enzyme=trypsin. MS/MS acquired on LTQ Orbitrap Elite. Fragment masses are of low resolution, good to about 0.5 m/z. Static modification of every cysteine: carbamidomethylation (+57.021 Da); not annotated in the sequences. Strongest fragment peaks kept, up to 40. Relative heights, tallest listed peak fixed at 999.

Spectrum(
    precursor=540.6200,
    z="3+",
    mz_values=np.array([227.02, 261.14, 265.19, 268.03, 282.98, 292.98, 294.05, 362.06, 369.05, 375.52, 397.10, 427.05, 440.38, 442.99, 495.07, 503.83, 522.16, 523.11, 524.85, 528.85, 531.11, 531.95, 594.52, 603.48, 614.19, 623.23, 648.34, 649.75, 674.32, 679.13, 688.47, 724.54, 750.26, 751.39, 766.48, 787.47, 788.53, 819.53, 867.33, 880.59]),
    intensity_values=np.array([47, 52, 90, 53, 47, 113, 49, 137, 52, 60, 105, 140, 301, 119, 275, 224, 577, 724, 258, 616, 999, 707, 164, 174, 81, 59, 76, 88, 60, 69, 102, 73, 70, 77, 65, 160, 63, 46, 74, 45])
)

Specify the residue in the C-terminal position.
Arginine (R)

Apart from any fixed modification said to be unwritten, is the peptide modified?
Yes, as follows: a heavy SILAC label on R14.

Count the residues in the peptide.
The peptide has 14 residues.

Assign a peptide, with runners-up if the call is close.
EDGLAQQQTQLNLR[Label:13C(6)], very high, 99%

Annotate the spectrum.
y4++ 261.14 | y6 +TQ 750.26 | y8++ +QQ 503.83 | y10++ +AQ 603.48 | y12++ +GL 688.47 | b6 614.19 | y8-H2O++ 495.07 | y10-H2O++ 594.52 | b2-H2O 227.02 | b4-H2O 397.10

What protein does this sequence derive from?
Fatty acid synthase (FASN, P49327), residues 2207 to 2220.

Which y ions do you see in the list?
y4, y6, y8, y10 and y12.

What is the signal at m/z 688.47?
m/z 688.47 represents y12++, namely the last 12 residues (GLAQQQTQLNLR), charge 2+.

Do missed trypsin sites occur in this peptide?
The peptide contains none.